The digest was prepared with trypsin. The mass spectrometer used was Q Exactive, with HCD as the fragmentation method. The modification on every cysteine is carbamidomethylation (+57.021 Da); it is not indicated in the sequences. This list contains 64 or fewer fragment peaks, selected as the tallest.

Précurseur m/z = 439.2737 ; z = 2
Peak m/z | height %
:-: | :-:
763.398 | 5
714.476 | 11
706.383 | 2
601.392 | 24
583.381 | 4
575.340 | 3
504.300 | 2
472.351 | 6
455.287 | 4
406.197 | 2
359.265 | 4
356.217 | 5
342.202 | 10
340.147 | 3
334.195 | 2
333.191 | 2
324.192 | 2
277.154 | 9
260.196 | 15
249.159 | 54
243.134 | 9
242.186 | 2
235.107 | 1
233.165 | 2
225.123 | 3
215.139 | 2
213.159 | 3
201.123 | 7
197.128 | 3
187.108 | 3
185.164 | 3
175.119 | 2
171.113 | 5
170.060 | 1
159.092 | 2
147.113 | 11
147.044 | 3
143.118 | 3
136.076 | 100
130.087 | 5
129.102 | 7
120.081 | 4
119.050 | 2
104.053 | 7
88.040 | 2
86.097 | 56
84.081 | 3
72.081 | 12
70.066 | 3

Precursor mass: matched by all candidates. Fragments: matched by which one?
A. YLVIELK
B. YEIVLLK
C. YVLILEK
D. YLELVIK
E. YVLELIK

Final answer: D, YLELVIK.

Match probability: 0.99
Fragment matches: {"imm(V)": 72.081, "imm(K-NH3)": 84.081, "imm(L/I)": 86.097, "y1-H2O+": 129.102, "y1-NH3+": 130.087, "imm(Y)": 136.076, "y1+": 147.113, "internal-LV-CO": 185.164, "internal-LV": 213.159, "internal-LE-CO": 215.139, "internal-LE-H2O": 225.123, "y2-H2O+": 242.186, "internal-LE": 243.134, "a2+": 249.159, "y2+": 260.196, "b2+": 277.154, "internal-ELV-H2O": 324.192, "internal-ELV": 342.202, "internal-LEL": 356.217, "y3+": 359.265, "b3+": 406.197, "internal-LELV": 455.287, "y4+": 472.351, "y5-H2O+": 583.381, "y5+": 601.392, "y6+": 714.476}